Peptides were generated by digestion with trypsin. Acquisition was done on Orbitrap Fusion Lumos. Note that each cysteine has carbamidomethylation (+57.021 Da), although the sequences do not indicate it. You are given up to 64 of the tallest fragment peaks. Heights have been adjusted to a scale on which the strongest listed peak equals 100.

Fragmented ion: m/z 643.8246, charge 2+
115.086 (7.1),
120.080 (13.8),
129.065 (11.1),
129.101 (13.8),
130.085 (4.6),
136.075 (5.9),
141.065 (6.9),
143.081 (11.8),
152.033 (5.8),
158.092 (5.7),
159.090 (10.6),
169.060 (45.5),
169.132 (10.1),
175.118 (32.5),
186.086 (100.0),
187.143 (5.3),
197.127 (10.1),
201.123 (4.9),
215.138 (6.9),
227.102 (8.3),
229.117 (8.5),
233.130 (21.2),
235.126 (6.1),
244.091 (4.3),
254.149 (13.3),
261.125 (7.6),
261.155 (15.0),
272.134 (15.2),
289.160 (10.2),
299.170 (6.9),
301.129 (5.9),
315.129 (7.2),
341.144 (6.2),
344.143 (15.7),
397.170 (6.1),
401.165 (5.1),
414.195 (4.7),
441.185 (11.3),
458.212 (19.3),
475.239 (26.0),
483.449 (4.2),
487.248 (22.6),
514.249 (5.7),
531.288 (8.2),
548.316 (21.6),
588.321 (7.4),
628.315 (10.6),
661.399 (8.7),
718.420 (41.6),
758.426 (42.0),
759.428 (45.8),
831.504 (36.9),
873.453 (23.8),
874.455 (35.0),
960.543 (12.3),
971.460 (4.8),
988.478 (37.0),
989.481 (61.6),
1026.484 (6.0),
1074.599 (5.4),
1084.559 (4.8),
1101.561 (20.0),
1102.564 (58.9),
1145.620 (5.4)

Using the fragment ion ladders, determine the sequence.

The precursor appears at m/z 643.8246 with charge 2+; its neutral mass is 1285.635 Da.

Series: y; read from: C-terminus; start: water plus a proton (19.018):
y1 175.118: +156.100 = R
y2 289.160: +114.042 = N
y3 475.239: +186.079 = W
y4 588.321: +113.082 = L/I
y6 758.426: +170.105 = a gap consistent with A + V, or G + L/I
y7 873.453: +115.027 = D
y8 988.478: +115.025 = D
y9 1101.561: +113.083 = L/I
MH+ - last y ion: 185.08 = a gap consistent with A + N, or G + Q

From the N-terminus, the b series, with one proton (1.007) as its origin:
b2 186.086: +185.079 = a gap consistent with A + N, or G + Q
b3 299.170: +113.084 = L/I
b4 414.195: +115.025 = D

Result: {185.079}LDD{170.105}LWNR, incomplete where a mass is shown. Any L could be I.

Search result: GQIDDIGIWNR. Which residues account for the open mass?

185.079 Da is GQ, whose residues add up to 185.080.
170.105 Da is IG, whose residues add up to 170.106.
Calculated mass 1285.641 Da; observed 1285.635 Da.

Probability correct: 99%
Matched peaks: {"a2": 158.092, "Imm-W": 159.090, "b2-NH3": 169.060, "y1": 175.118, "b2": 186.086, "int ID-CO": 201.123, "int ID": 229.117, "y2-NH3": 272.134, "y2": 289.160, "b3": 299.170, "int WN": 301.129, "int IDD": 344.143, "b4-NH3": 397.170, "int DDIG": 401.165, "b4": 414.195, "y3-NH3": 458.212, "y3": 475.239, "y4": 588.321, "y5-NH3": 628.315, "y6": 758.426, "y7": 873.453, "y8-NH3": 971.460, "y8": 988.478, "y9": 1101.561}
Probably mixed in: AAANELGLPLYR/2 at m/z 644.35, with b2 143.081, y4 548.316, y5 661.399, y6 718.420, y7 831.504, y8 960.543, y10 1145.620